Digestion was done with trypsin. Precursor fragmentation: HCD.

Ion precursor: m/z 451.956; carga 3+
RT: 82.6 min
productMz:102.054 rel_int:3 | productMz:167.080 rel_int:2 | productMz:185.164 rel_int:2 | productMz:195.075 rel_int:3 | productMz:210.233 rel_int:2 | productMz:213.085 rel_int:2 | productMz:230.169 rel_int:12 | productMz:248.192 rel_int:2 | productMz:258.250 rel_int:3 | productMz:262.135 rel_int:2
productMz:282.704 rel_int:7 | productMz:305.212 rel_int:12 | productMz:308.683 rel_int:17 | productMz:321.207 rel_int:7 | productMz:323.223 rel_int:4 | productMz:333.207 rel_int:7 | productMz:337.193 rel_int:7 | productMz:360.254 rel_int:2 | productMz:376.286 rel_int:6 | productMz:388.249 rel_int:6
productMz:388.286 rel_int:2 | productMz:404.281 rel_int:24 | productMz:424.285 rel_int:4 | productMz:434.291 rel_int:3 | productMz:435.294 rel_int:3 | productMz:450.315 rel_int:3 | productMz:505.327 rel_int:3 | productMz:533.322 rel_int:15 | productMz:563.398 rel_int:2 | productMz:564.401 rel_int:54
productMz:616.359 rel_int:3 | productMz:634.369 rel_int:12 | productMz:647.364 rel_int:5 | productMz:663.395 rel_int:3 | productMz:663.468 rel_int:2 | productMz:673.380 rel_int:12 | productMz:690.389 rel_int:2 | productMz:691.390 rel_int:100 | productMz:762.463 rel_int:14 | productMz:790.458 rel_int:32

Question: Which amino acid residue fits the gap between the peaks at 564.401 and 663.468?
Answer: They sit 99.067 apart, and that matches valine (V) (residue mass 99.068).

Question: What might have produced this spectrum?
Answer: [+304.2071]-VETGVLK[+304.2071]
Est. probability: 95%

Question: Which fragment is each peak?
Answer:
y2+	564.401
y2++	282.704
y3+	663.468
b1+	404.281
b2+	533.322
b3+	634.369
b4+	691.390
b5+	790.458
y1-NH3+	434.291
b3-H2O+	616.359
b4-H2O+	673.380
a1+	376.286
a2+	505.327
a4+	663.395
a5+	762.463
imm. E	102.054
intact tag	305.212

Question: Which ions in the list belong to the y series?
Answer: y2 and y3.

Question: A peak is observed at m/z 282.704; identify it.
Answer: The peak at m/z 282.704 belongs to y2++, i.e. the last 2 residues (LK), charge 2+.